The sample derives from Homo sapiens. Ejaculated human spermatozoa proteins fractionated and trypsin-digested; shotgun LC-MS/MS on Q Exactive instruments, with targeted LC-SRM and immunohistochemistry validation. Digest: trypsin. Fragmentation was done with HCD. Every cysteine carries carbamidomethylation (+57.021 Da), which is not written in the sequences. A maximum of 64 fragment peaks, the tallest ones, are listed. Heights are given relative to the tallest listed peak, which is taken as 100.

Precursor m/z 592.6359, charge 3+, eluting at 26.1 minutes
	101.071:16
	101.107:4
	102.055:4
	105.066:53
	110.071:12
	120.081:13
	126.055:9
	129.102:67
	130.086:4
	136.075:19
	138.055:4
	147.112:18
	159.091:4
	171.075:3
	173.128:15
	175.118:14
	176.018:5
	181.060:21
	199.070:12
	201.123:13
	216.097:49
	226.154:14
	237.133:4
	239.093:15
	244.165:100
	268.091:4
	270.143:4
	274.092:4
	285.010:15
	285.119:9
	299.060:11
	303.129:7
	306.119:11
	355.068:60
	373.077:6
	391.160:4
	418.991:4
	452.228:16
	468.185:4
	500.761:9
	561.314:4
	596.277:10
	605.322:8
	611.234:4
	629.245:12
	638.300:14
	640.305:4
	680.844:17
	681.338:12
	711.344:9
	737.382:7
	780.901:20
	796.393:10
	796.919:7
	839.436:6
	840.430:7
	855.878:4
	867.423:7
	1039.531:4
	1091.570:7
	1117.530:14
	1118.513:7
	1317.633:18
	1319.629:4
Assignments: 147.112 -> y1 +K, 244.165 -> y2 +P, 640.305 -> y6, 711.344 -> y7 +A, 839.436 -> y8 +K, 680.844 -> y13^2+, 737.382 -> y14^2+ +L, 780.901 -> y15^2+ +S, 216.097 -> b2 +SQ, 303.129 -> b3 +S, 129.102 -> y1-H2O, 130.086 -> y1-NH3, 226.154 -> y2-H2O, 199.070 -> b2-NH3, 285.119 -> b3-H2O, 101.071 -> imm Q, 101.107 -> imm K, 110.071 -> imm H, 136.075 -> imm Y
Proposed peptides: {"SQSLSYASLKAGSHDPK": "99%"}
Mods: none
Formula: C76H122N22O27
Theoretical neutral mass: 1774.8850 Da
Precursor error: +0.5 ppm
Explained intensity: 45%
Backbone bonds with an ion: 8 of 16
From protein: A-kinase anchor protein 4 (AKAP4, Q5JQC9)
Precursor neutral mass: 1774.886 Da